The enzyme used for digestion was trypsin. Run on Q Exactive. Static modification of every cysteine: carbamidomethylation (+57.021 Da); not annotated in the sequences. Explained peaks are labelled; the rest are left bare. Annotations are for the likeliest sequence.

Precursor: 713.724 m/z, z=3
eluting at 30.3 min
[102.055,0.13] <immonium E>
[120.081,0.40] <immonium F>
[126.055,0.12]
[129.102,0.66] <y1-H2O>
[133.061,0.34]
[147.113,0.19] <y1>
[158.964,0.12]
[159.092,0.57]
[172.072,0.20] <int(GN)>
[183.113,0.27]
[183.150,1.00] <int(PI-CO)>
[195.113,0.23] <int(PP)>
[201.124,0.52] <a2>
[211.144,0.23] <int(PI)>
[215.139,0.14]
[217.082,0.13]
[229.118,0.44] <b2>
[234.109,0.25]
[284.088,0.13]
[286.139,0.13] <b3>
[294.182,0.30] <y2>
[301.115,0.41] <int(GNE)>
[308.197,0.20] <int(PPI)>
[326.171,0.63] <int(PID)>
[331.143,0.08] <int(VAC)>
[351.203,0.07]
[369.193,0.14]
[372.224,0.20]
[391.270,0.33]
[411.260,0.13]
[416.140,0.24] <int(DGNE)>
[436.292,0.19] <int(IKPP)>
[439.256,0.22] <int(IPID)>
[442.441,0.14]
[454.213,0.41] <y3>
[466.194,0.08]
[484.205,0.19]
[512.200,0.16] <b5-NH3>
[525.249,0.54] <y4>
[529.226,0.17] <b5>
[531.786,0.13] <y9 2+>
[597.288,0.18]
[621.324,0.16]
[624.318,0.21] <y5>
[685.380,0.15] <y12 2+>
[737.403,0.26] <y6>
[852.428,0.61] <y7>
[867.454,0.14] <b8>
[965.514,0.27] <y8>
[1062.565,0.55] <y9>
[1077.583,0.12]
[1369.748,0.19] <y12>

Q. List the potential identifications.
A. LDGNEIKPPIPIDLVACFK, 99%

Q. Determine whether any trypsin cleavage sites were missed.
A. No, none.

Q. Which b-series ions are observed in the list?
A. b2, b3, b5 and b8.

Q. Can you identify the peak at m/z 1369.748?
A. What appears at m/z 1369.748 is y12, namely the last 12 residues (PPIPIDLVACFK), charge 1+.

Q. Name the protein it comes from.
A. Keratocan (Kera, O35367), residues 326 to 344.